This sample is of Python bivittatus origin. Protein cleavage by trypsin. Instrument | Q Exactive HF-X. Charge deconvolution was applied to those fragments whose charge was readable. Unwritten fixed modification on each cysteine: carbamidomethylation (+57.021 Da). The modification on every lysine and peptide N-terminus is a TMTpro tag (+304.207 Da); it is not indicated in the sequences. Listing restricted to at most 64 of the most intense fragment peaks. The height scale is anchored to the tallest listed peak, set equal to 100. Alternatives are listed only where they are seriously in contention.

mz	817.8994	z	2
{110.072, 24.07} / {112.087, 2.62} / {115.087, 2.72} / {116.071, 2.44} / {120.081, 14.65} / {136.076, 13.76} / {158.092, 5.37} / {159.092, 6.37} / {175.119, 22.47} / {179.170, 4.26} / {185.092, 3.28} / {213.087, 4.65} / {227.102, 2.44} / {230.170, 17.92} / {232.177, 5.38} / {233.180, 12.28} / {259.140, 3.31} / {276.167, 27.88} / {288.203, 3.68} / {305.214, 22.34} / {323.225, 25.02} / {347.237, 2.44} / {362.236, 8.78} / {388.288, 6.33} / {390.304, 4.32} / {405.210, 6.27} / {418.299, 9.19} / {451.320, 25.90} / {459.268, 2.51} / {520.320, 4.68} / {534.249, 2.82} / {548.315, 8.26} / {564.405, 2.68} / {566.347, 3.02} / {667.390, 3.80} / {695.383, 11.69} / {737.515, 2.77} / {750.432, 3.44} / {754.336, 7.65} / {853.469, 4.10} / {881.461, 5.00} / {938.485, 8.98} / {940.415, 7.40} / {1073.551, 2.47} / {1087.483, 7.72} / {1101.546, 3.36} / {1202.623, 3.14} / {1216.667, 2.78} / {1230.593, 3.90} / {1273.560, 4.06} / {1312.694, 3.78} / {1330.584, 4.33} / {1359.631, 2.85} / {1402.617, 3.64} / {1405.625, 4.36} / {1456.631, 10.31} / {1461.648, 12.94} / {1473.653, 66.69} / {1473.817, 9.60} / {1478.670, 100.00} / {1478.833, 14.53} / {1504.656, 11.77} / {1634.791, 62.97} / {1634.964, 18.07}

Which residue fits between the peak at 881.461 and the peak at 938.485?
It works out to 57.024, which fits glycine (G) (residue mass 57.021).

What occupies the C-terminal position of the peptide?
Arginine (R).

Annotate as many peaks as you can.
- y1 +R, 175.119
- y2 +T, 276.167
- y3 +E, 405.210
- y4 +E, 534.249
- y6 +GY, 754.336
- y7 +W, 940.415
- y8 +F, 1087.483
- y9 +W, 1273.560
- b1 +G, 362.236
- b2 +W, 548.315
- b3 +F, 695.383
- b4 +W, 881.461
- b5 +G, 938.485
- b6 +Y, 1101.546
- b7 +E, 1230.593
- b8 +E, 1359.631
- y1-NH3, 158.092
- y2-NH3, 259.140
- a2, 520.320
- a3, 667.390
- a4, 853.469
- a6, 1073.551
- prec, 1634.791
- immonium R-NH3, 112.087
- immonium F, 120.081
- immonium Y, 136.076
- immonium W, 159.092
- cleaved tag, 305.214

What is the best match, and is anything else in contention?
GWFWGYEETR - 0.99

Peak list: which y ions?
y1, y2, y3, y4, y6, y7, y8 and y9.

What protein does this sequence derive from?
GDP-fucose protein O-fucosyltransferase 2 (POFUT2, A0A9F2R0H9), residues 182 to 191.